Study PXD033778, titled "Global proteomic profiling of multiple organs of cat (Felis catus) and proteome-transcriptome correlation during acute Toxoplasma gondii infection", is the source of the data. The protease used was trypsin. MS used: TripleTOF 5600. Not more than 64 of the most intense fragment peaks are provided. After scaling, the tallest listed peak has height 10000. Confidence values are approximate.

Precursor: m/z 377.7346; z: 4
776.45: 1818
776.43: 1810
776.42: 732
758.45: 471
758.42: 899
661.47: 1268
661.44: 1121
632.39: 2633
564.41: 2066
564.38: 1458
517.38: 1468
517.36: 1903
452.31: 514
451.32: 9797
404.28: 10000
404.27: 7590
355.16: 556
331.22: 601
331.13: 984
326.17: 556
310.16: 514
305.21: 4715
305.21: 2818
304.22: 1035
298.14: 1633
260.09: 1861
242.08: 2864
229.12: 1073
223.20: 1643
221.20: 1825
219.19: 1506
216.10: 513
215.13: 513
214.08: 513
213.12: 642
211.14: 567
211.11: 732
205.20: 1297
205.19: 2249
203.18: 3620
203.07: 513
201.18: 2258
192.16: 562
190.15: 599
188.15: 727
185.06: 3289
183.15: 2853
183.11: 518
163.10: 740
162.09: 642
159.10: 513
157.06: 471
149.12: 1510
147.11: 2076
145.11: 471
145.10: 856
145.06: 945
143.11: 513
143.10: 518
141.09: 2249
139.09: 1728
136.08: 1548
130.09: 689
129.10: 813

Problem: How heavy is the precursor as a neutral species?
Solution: With 1.00728 as the proton mass, (m/z − 1.00728) × 4 = 1506.909 Da.

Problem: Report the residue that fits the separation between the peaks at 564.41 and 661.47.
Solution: That is a gap of 97.06, so it matches proline (P) (residue mass 97.05).

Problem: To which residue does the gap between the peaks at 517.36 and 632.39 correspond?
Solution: It works out to 115.03, which fits aspartate (D) (residue mass 115.03).

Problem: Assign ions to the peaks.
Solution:
y(1) +K[iTRAQ8plex]: 451.32
y(2) +I: 564.41
y(3) +P: 661.47
y(3)^2: 331.22
b(1) +[iTRAQ8plex]-V: 404.28
b(2) +L: 517.36
b(3) +D: 632.39
b(5) +SG: 776.45
b(5)-H2O: 758.42
whole tag: 305.21

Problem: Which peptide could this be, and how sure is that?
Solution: [iTRAQ8plex]-VLDSGAPIK[iTRAQ8plex] (0.99)

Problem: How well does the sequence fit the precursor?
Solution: A theoretical m/z of 377.7381 puts the error at -9.1 ppm.